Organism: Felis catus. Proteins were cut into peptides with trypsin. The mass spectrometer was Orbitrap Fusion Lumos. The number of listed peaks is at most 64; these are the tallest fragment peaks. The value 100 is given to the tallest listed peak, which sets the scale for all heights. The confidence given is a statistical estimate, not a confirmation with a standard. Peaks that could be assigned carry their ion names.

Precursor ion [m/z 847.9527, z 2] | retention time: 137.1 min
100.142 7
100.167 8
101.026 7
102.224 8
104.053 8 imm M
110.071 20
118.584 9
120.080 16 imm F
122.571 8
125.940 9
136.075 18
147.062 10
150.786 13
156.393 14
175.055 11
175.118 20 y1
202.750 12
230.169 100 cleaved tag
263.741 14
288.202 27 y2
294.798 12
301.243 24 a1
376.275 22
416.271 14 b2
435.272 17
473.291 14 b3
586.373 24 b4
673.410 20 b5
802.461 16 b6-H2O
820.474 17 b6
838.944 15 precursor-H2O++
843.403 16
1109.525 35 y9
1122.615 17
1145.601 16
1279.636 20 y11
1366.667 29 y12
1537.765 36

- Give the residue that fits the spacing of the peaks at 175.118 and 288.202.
  Delta = 113.084; match: leucine or isoleucine (L/I) (residue mass 113.084).

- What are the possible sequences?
  (tmt)-VSGISFPTMEELR
Assignment confidence: 99%